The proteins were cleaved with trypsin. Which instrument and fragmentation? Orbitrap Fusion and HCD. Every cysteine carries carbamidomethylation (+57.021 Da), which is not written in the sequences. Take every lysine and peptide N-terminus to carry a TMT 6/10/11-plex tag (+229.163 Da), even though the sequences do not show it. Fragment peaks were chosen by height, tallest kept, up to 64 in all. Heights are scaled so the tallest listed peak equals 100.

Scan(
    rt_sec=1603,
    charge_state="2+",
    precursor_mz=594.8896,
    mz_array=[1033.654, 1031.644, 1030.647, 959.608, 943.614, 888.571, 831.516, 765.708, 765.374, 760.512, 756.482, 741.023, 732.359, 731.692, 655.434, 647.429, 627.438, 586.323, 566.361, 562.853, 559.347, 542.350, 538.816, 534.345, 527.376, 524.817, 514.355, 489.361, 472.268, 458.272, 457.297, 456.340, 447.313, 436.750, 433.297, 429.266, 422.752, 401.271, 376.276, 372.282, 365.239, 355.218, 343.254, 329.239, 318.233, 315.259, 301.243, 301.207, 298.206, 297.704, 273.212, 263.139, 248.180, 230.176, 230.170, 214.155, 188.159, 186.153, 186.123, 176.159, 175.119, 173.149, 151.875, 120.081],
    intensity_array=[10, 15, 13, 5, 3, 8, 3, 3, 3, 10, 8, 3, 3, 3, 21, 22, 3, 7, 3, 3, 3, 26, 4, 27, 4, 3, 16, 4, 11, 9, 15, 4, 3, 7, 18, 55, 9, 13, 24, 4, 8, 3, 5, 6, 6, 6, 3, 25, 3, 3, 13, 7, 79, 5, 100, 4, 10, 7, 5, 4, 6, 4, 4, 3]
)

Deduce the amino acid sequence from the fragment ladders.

Converting the precursor at m/z 594.8896 (2+) to neutral mass gives 1187.765 Da.

y ladder (C-terminus first), start = water + proton (19.018):
y1 376.276: +357.258 = K(+229.16)
y2 433.297: +57.021 = G
y3 534.345: +101.048 = T
y4 647.429: +113.084 = L/I
y5 760.512: +113.083 = L/I
y6 888.571: +128.059 = Q
Last y -> MH+ (whole peptide): 300.20 = A with the terminal +229.16

Reading the b ions from the N-terminus, with a proton (1.007) as the start:
b1 301.207: +300.200 = A with the terminal +229.16
b2 429.266: +128.059 = Q
b3 542.350: +113.084 = L/I
b4 655.434: +113.084 = L/I
b5 756.482: +101.048 = T
Subtract the last b ion from the whole peptide (MH+, less water): 414.28 = a gap that could be G + K(+229.16)

AQILTGK is the matched peptide, and its calculated mass is 1187.764 Da. The mass differences alone cannot distinguish L from I.

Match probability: 0.99
Identified fragments: 376.276 = y1+, 433.297 = y2+, 534.345 = y3+, 647.429 = y4+, 760.512 = y5+, 888.571 = y6+, 301.207 = b1+, 429.266 = b2+, 542.350 = b3+, 655.434 = b4+, 756.482 = b5+, 273.212 = a1+, 401.271 = a2+, 514.355 = a3+, 627.438 = a4+, 230.170 = tag ion